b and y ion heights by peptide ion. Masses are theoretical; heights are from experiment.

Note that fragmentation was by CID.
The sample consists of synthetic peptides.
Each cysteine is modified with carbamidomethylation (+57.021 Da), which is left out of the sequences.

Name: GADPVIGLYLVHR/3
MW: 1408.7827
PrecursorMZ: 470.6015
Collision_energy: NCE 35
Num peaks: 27
175.119 5 y1
206.127 1 y3^2
244.093 150 b3
262.669 2 y4^2
312.178 7 y2
341.146 6 b4
344.200 6 y5^2
400.742 3 y6^2
411.246 12 y3
429.253 31 y7^2
440.214 6 b5
485.795 22 y8^2
524.330 6 y4
535.329 39 y9^2
553.298 7 b6
583.856 562 y10^2
610.320 1 b7
641.369 999 y11^2
676.888 7 y12^2
687.394 5 y5
723.404 3 b8
800.478 1 y6
857.499 4 y7
886.467 1 b9
970.583 2 y8
999.551 1 b10
1069.652 1 y9

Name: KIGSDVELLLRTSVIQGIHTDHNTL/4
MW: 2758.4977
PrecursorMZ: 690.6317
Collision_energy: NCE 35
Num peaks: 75
233.150 33 y2
242.186 39 b2
251.137 10 b5^2
299.208 22 b3
300.143 8 y5^2
317.495 4 y8^3
347.193 10 y3
365.193 4 b7^2
379.188 8 y10^3
386.240 9 b4
419.196 70 y7^2
442.598 11 b12^3
449.905 12 y12^3
478.277 11 b9^2
478.916 12 y13^3
484.251 65 y4
501.267 66 b5
504.249 45 y9^2
504.631 45 b14^3
512.599 14 y14^3
534.819 17 b10^2
542.326 42 b15^3
568.278 58 y10^2
599.278 51 y5
600.335 71 b6
602.327 51 y16^3
612.869 47 b11^2
624.820 110 y11^2
640.022 43 y17^3
641.714 110 b18^3
663.393 110 b12^2
677.716 231 y18^3
700.326 82 y6
717.870 29 y13^2
721.083 87 b20^3
729.378 93 b7
753.753 136 y20^3
756.443 210 b14^2
768.394 45 y14^2
805.111 684 b22^3
812.985 247 b15^2
821.106 66 y22^3
837.385 342 y7
840.114 873 y23^3
843.126 162 b23^3
846.445 44 y15^2
876.808 176 b24^3
877.015 176 b16^2
877.808 999 y24^3
902.987 34 y16^2
905.525 393 b17^2
950.469 36 y8
955.546 22 b9
959.529 59 y17^2
962.067 185 b18^2
1007.490 104 y9
1016.071 29 y18^2
1030.597 18 b19^2
1068.630 12 b10
1080.592 59 y19^2
1081.121 59 b20^2
1135.549 20 y10
1138.634 41 b21^2
1187.640 7 y21^2
1224.731 5 b11
1231.156 13 y22^2
1248.633 14 y11
1314.709 1 b24^2
1325.779 1 b12
1347.702 4 y12
1412.811 1 b13
1434.734 1 y13
1511.879 7 b14
1624.963 5 b15
1810.043 1 b17

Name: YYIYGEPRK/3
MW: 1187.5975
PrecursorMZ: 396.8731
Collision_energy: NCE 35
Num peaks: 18
147.113 16 y1
152.111 1 y2^2
200.637 27 y3^2
265.158 2 y4^2
293.669 17 y5^2
303.214 2 y2
327.134 142 b2
375.201 139 y6^2
400.267 11 y3
431.743 999 y7^2
440.218 21 b3
513.274 415 y8^2
529.309 8 y4
586.331 48 y5
603.281 5 b4
660.303 5 b5
749.394 12 y6
789.345 2 b6

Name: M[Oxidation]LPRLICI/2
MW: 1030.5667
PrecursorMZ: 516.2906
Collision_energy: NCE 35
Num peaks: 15
261.127 180 b2
292.133 420 y2
314.186 11 b5^2
358.180 11 b3
370.728 26 b6^2
386.231 45 y6^2
405.217 93 y3
442.773 26 y7^2
450.743 999 b7^2
627.365 68 b5
674.402 15 y5
740.449 634 b6
771.455 630 y6
884.539 5 y7
900.479 89 b7

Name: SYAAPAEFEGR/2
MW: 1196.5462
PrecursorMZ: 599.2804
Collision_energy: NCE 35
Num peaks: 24
175.119 1 y1
232.140 11 y2
251.103 134 b2
319.151 1 y5^2
322.140 296 b3
354.669 1 y6^2
361.183 13 y3
393.177 279 b4
403.196 117 y7^2
438.714 75 y8^2
474.233 38 y9^2
490.230 9 b5
508.251 40 y4
555.764 5 y10^2
561.267 11 b6
637.294 18 y5
690.309 24 b7
708.331 22 y6
805.384 999 y7
837.378 6 b8
876.421 156 y8
947.458 209 y9
966.420 10 b9
1023.442 3 b10

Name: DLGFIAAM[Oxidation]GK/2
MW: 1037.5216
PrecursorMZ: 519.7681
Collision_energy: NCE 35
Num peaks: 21
147.113 1 y1
204.134 30 y2
229.118 214 b2
247.126 2 y5^2
286.140 199 b3
303.668 9 y6^2
351.170 110 y3
377.202 22 y7^2
422.207 286 y4
433.208 679 b4
462.255 37 y9^2
493.244 764 y5
546.292 488 b5
606.328 999 y6
617.329 229 b6
688.366 73 b7
753.396 154 y7
810.418 886 y8
835.402 92 b8
892.423 51 b9
923.502 2 y9

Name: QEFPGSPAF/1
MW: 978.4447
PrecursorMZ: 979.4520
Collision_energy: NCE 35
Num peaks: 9
334.176 96 y3
405.177 43 b3
421.208 21 y4
559.251 8 b5
575.282 999 y6
646.283 239 b6
722.351 331 y7
743.336 11 b7
814.373 138 b8